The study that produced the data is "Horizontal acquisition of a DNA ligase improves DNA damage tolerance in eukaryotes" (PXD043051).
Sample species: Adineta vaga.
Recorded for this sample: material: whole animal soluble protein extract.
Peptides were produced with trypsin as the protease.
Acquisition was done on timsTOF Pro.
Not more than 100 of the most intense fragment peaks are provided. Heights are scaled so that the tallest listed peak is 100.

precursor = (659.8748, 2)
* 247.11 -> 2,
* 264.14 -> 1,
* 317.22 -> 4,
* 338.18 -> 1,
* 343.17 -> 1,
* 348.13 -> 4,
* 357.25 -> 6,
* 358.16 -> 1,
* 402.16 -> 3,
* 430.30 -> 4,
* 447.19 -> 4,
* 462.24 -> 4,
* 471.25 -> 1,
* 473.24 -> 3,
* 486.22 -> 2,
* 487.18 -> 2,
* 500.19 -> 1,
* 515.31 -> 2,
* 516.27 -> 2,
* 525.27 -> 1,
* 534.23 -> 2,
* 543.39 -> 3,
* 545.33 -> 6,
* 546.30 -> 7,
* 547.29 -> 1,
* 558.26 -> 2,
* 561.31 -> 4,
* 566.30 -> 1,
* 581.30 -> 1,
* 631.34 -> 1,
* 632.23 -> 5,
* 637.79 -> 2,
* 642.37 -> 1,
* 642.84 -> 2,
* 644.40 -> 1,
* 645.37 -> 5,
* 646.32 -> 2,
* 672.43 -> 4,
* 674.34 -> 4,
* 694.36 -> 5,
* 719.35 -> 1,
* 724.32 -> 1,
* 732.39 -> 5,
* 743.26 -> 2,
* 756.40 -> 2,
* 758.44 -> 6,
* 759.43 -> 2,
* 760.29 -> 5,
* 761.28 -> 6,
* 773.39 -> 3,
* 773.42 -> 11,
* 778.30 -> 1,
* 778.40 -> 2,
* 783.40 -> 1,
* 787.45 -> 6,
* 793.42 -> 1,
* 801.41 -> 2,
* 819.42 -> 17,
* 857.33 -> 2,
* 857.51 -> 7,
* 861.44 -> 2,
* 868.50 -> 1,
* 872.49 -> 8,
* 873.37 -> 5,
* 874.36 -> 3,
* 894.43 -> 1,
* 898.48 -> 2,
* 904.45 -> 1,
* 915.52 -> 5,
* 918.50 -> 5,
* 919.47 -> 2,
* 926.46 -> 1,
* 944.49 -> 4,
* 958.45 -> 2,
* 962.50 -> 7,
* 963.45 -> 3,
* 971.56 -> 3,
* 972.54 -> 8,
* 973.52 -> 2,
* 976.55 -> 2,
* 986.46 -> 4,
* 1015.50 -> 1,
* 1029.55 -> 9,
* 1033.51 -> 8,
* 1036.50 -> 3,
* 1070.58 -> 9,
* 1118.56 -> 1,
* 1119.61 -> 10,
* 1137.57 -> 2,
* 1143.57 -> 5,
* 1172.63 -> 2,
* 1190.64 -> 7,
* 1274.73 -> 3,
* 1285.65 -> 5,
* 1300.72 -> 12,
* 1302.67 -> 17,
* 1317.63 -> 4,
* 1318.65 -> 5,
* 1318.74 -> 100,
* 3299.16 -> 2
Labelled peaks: 357.25 is y3, 462.24 is b4, 473.24 is b9-NH3 2+, 545.33 is y5, 561.31 is b5, 644.40 is y6, 758.44 is y7, 857.51 is y8, 861.44 is b8, 944.49 is b9-H2O, 962.50 is b9, 972.54 is y9, 1119.61 is y10, 1172.63 is b11, 1190.64 is y11, 1318.74 is precursor
Leading candidate: KAFDVNVSTPIK (confident, 99%)
Matched intensity: 38%
Cleavages seen: 10 of 11
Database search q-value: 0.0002